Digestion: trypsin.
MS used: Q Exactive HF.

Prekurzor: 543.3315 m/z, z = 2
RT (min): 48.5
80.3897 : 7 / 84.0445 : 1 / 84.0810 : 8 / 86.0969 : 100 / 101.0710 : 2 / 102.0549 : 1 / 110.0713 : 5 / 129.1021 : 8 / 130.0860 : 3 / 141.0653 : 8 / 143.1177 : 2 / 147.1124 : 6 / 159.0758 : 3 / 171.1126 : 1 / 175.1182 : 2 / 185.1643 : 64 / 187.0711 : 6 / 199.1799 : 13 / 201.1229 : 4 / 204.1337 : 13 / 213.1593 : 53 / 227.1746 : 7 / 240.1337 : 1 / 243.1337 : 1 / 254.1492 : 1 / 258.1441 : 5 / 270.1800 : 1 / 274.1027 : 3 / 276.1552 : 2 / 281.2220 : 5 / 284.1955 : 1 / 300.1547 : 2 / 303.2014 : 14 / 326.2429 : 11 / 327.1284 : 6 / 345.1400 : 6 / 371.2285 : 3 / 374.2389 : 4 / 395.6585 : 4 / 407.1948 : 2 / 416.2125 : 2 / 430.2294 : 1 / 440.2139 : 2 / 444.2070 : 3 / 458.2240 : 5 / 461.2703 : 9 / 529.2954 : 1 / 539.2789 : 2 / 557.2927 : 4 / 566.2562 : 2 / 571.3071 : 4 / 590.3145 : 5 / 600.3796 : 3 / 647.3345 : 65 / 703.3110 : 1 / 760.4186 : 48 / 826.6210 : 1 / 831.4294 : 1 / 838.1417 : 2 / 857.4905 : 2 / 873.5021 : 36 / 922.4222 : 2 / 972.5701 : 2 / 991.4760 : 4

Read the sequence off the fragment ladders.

The precursor sits at m/z 543.3315 with charge 2+, so the neutral mass is 1084.648 Da.

y ladder (C-terminus first), start = water + proton (19.018):
y1 147.1124: +128.0946 = K
y2 204.1337: +57.0213 = G
y3 303.2014: +99.0677 = V
y4 374.2389: +71.0375 = A
y5 461.2703: +87.0314 = S
y6 590.3145: +129.0442 = E
y7 647.3345: +57.0200 = G
y8 760.4186: +113.0841 = L/I
y9 873.5021: +113.0835 = L/I
y10 972.5701: +99.0680 = V
Last y ion to MH+: 113.09 = L/I

With a proton (1.007) as the starting point, the b ladder from the N-terminus reads:
b2 213.1593: +212.1520 = possibly L/I + V (order not shown)
b3 326.2429: +113.0836 = L/I

The peptide LVILGESAVGK is the match, with a theoretical mass of 1084.649 Da. The mass differences alone cannot distinguish L from I.

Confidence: very high
Matched peaks:
immonium L/I	86.0969
y7	647.3345
a2	185.1643
b2	213.1593
y8	760.4186
y9	873.5021
y3	303.2014
internal IL-CO	199.1799
y2	204.1337
b3	326.2429
y5	461.2703
internal SA-H2O	141.0653
immonium K-NH3	84.0810
y1-H2O	129.1021
internal IL	227.1746
y1	147.1124
internal GESA	345.1400
internal GE	187.0711
y6	590.3145
internal SAV	258.1441
y4	374.2389
internal SA	159.0758
y1-NH3	130.0860
internal GES	274.1027
y10	972.5701
internal LGE	300.1547
internal LG-CO	143.1177
internal SAV-H2O	240.1337
immonium E	102.0549
immonium E-H2O	84.0445
internal ILG	284.1955
internal LG	171.1126